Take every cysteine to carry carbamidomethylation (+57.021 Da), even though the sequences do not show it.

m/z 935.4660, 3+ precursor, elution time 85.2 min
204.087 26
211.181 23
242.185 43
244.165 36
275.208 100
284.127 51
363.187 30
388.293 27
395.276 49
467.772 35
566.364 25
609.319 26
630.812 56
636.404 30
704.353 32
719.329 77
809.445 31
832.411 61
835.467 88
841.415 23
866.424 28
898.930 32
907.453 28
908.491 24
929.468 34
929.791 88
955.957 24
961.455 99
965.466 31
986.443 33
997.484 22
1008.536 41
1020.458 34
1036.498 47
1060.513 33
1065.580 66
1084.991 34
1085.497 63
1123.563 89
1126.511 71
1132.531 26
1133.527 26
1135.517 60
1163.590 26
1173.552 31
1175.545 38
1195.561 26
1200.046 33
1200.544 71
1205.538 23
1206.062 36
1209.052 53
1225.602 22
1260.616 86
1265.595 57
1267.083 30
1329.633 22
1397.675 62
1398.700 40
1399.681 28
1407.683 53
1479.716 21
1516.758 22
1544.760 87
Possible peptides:
1) (+26)-LVRPEVDVMCTAFHDNEETFLKK (40%)
Observed mass: 2803.376 Da
Fragment matches: y2 = 275.21; y9 = 1123.56; b7 = 835.47; parent-NH3+++ = 929.79; b13 = 1544.76; y10 = 1260.62; b19-H2O++ = 1126.51; b20-NH3++ = 1200.54; b9 = 1065.58; b18++ isotope = 1085.50; b12 = 1397.68; b14-H2O++ = 832.41; b19++ = 1135.52; b21++ = 1265.60; y10++ = 630.81; y11 = 1407.68; b20++ = 1209.05; b3 = 395.28; internal LK = 242.19; y8 = 1008.54; b8++ = 467.77; parent-H2O+++ = 929.47; b17++ = 1020.46; b18++ = 1084.99; b20-H2O++ = 1200.05; b15++ = 898.93; y11++ = 704.35; y5 = 636.40; y3 = 388.29; b16++ = 955.96; a2 = 211.18; y20++ = 1205.54; b14++ = 841.42; a13 = 1516.76; b22++ = 1329.63; b10 = 1225.60

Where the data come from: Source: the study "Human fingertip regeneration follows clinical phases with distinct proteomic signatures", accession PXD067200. Biological source: Homo sapiens. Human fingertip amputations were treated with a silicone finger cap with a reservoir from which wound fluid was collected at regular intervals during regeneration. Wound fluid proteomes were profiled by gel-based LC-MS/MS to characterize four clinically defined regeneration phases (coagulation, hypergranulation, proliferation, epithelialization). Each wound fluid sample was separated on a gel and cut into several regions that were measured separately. Conditions of this sample: material: wound fluid; clinical group: fingertip amputation wound; treatment: silicone finger cap. The protein sample was treated with trypsin for digestion. Instrument used: Q Exactive HF.